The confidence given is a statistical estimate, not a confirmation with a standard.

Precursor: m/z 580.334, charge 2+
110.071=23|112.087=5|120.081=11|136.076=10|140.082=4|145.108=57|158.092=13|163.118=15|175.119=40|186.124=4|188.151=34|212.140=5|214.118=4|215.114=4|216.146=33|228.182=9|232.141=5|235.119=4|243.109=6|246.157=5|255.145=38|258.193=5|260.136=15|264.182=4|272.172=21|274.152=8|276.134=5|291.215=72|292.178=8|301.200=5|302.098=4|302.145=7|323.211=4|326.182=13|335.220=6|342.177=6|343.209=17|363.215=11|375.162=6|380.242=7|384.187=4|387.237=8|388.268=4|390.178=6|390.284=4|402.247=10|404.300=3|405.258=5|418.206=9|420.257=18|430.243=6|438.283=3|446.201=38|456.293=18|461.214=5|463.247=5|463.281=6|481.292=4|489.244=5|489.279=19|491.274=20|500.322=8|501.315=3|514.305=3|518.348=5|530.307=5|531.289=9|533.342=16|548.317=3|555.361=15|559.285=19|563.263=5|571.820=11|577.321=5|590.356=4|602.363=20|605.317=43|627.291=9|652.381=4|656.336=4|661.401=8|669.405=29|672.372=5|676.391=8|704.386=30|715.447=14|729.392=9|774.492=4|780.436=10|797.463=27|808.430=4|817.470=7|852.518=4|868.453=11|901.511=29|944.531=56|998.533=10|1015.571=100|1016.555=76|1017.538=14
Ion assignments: 175.119 y(1) +R | 272.172 y(2) +P | 343.209 y(3) +A | 456.293 y(4) +I | 555.361 y(5) +V | 669.405 y(6) +N | 797.463 y(7) +Q | 944.531 y(8) +F | 216.146 b(1) +(+144.10)-A | 363.215 b(2) +F | 491.274 b(3) +Q | 605.317 b(4) +N | 704.386 b(5) +V | 817.470 b(6) +I | 158.092 y(1)-NH3 | 255.145 y(2)-NH3 | 326.182 y(3)-NH3 | 438.283 y(4)-H2O | 652.381 y(6)-NH3 | 780.436 y(7)-NH3 | 188.151 a(1) | 335.220 a(2) | 463.281 a(3) | 577.321 a(4) | 676.391 a(5) | 571.820 precursor-NH3^2+ | 342.177 internal QNV | 390.178 internal FQN | 489.244 internal FQNV | 112.087 Imm-R-NH3 | 120.081 Imm-F | 145.108 whole tag
Best match: (+144.10)-AFQNVIAPR
How sure: strong, 90%
Not ruled out: none
Modifications: an iTRAQ 4-plex tag on the N-terminus
Formula: C50[13C]3H86N15[15N]O13
Calculated monoisotopic mass: 1158.6631 Da
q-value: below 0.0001
Protein match: N-acetylglucosamine-6-sulfatase (Gns, Q8BFR4)
Protein positions: 239-247
Taxon: Mus musculus
Precursor neutral mass: 1158.653 Da

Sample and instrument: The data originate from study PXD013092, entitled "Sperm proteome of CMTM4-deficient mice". This sample is of Mus musculus origin. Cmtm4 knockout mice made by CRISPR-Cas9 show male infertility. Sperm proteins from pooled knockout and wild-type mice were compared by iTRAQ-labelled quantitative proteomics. The sample: material: sperm; itraq mix: Cmtm4 knockout and wild type. The proteins underwent trypsin digestion. Spectra from Q Exactive.